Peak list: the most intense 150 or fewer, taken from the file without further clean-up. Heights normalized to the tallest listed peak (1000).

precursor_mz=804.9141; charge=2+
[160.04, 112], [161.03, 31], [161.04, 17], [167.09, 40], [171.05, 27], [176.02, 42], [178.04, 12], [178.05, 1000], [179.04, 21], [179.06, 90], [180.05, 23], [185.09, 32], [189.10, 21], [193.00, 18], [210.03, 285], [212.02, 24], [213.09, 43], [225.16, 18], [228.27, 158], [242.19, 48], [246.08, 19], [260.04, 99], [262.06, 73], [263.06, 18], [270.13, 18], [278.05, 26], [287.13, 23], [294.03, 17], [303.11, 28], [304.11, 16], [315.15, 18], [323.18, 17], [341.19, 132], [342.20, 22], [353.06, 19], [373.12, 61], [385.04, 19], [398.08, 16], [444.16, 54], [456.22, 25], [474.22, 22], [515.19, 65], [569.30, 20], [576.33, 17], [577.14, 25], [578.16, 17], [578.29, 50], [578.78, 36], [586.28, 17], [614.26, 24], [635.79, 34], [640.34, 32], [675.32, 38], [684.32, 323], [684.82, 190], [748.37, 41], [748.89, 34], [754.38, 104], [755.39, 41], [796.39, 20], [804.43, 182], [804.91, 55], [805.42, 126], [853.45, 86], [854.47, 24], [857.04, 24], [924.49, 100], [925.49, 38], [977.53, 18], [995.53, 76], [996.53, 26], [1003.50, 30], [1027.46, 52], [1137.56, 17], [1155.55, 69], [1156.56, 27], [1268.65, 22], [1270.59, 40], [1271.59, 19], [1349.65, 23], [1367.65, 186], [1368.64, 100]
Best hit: LKPDC[Carbamidomethyl]AAVNAIDH[Carbamidomethyl]K
Match probability: 0.75
Observed mass: 1607.814 Da
Peak identities:
684.32  y12²⁺
684.82  y12²⁺ iso1
1367.65  y12
341.19  y2
754.38  y6
1368.64  y12 iso1
924.49  y8
853.45  y7
995.53  y9
1155.55  y10
515.19  internal PDC[Carbamidomethyl]AA
373.12  internal PDC[Carbamidomethyl]
804.91  precursor²⁺
444.16  internal PDC[Carbamidomethyl]A
578.29  y10²⁺
242.19  b2
755.39  y6 iso1
748.37  y13²⁺
1270.59  y11
925.49  y8 iso1
675.32  y12-H2O²⁺
578.78  y10²⁺ iso1
635.79  y11²⁺
640.34  y5
303.11  internal C[Carbamidomethyl]AA
1156.56  y10 iso1
996.53  y9 iso1
456.22  y3
614.26  internal PDC[Carbamidomethyl]AAV
1349.65  y12-H2O
1268.65  b12
342.20  y2 iso1
569.30  y4
796.39  precursor-NH3²⁺
1271.59  y11 iso1
977.53  y9-H2O
225.16  b2-NH3
323.18  y2-H2O
1137.56  y10-H2O

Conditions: The biological source of the sample is Temnothorax nylanderi. The peptides come from proteins digested with trypsin. The fragmentation method was HCD, and the measurements were made on Q Exactive HF.